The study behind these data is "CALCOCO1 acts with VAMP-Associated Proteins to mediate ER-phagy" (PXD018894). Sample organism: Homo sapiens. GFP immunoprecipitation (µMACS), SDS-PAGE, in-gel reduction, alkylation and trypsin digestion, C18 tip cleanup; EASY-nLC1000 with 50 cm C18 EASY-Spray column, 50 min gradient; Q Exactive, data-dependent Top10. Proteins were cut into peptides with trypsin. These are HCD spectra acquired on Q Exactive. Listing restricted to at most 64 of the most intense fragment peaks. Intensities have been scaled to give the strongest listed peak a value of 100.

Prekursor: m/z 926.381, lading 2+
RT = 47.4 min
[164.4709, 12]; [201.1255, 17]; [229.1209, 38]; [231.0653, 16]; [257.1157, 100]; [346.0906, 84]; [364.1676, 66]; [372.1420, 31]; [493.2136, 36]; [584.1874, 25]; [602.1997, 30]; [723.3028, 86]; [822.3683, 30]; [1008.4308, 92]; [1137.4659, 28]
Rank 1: [Formyl]-DIDDDLEGEVTEEC[Carbamidomethyl]GK
How sure: 0.85
Close rivals: -
Mods: formylation on the N-terminus and carbamidomethylation on C14
Elemental formula: C73H114N18O36S
Monoisotopic mass: 1850.7364 Da
Matched intensity: 96%
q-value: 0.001
Organism: Homo sapiens
Marked peaks: 257.1157 b2, 1008.4308 y9, 723.3028 y6, 346.0906 internal-DDD, 364.1676 y3, 229.1209 a2, 493.2136 y4, 372.1420 b3, 822.3683 y7, 602.1997 b5, 1137.4659 y10, 584.1874 b5-H2O, 201.1255 internal-VT